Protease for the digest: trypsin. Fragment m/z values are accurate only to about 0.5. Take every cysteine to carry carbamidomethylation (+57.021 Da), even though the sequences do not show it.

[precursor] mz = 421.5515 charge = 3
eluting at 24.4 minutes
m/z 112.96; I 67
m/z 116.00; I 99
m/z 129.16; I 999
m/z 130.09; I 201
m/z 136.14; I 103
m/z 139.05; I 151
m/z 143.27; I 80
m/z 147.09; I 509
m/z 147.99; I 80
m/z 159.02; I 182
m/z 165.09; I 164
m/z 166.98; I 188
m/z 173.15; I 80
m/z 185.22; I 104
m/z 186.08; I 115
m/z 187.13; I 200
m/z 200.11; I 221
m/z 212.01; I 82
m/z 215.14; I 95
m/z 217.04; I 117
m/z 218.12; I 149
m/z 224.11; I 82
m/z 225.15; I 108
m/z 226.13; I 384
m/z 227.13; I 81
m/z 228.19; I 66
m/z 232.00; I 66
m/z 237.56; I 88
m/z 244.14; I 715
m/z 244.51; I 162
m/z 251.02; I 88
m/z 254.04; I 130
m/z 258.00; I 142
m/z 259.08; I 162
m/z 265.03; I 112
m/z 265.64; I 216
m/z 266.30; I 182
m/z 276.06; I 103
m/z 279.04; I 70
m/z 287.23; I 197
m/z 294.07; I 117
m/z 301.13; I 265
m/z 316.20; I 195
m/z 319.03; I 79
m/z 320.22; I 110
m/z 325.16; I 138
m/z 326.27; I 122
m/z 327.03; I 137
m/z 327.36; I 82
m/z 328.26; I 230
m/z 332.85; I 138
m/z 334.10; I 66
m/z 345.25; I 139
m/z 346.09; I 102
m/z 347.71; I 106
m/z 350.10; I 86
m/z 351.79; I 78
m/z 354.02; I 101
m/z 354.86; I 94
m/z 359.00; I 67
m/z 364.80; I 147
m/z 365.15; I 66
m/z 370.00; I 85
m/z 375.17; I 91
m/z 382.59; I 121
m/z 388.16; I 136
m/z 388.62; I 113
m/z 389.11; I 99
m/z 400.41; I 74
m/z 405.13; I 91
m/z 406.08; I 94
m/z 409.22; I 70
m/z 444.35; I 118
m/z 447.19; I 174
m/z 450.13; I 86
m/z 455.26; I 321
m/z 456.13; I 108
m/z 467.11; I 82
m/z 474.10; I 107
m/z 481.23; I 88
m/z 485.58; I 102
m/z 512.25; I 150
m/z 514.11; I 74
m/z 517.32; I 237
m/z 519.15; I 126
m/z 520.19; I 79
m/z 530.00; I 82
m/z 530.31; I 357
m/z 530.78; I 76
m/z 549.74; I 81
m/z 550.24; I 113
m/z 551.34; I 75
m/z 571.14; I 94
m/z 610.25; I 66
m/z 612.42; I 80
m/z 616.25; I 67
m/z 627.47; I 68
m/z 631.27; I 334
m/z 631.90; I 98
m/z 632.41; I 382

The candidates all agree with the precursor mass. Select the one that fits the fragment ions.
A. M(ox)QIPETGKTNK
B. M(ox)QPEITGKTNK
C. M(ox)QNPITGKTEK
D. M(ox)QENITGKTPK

Choice D (M(ox)QENITGKTPK). Number of matched b and y ions: 4 for A, 3 for B, 4 for C and 13 for D.

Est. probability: 99%
Ions assigned: 147.09 [y1], 244.14 [y2], 345.25 [y3], 173.15 [y3++], 530.31 [y5], 265.64 [y5++], 631.27 [y6], 316.20 [y6++], 276.06 [b2], 405.13 [b3], 519.15 [b4], 129.16 [y1-H2O], 226.13 [y2-H2O], 455.26 [y4-H2O], 259.08 [b2-NH3], 456.13 [y4-H2O 13C]